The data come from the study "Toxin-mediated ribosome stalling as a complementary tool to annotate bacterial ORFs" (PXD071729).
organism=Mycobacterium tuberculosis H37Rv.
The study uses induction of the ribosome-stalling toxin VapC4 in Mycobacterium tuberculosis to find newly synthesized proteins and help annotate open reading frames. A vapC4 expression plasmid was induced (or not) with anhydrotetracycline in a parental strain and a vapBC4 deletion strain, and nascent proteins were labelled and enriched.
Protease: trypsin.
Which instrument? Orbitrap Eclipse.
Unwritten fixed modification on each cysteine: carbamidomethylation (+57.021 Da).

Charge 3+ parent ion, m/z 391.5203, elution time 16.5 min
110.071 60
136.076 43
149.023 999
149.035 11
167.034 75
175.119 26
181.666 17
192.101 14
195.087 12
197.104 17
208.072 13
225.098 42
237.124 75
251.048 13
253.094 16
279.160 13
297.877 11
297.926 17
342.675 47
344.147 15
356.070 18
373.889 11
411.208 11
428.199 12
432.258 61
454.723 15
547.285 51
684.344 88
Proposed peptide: TYSHHDGVTR
Confidence: secure, 99%
Modifications: none; Calculated mass: 1171.5370 Da; Error: +1.7 ppm; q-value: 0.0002; Taxon: Mycobacterium tuberculosis; Observed mass: 1171.539 Da; Stretches of unproven order: T1-Y2, G7-T9
Identified fragments: 110.071: H immonium; 136.076: Y immonium; 175.119: y1; 237.124: a2; 342.675: y6²⁺; 411.208: y7²⁺; 432.258: y4; 454.723: y8²⁺; 547.285: y5; 684.344: y6